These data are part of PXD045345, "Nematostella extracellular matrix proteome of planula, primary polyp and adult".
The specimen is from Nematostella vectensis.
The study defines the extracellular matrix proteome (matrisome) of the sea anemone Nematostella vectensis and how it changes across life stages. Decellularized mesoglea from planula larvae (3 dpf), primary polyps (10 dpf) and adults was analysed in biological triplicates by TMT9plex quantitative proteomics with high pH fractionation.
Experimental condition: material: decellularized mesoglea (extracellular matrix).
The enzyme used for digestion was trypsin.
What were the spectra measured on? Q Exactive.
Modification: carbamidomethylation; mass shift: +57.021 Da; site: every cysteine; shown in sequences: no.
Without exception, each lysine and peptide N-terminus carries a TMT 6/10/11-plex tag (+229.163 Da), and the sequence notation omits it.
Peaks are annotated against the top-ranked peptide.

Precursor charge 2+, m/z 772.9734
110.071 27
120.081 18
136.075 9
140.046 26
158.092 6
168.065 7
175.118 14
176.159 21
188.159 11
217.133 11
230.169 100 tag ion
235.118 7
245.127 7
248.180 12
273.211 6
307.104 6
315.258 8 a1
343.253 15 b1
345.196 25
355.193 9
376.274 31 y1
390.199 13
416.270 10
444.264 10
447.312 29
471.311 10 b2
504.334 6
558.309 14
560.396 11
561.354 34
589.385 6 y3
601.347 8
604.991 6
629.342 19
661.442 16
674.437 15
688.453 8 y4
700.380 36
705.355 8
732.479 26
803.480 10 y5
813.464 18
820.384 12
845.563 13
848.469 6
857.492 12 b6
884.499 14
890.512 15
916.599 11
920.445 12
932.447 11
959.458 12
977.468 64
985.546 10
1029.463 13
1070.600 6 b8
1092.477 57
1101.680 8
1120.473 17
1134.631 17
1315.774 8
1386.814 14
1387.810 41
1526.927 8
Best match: LQTGLDVNVK
Match probability: 90%
PTMs: only the fixed ones | Monoisotopic mass: 1543.9339 Da | Mass error: -1.1 ppm | Bonds covered: 7 of 9 | Protein: Ubiquitin carboxyl-terminal hydrolase (NEMVEDRAFT_v1g130466, A7SSZ3) | Position in protein: 94-103 | Organism: Nematostella vectensis | Neutral mass: 1543.932 Da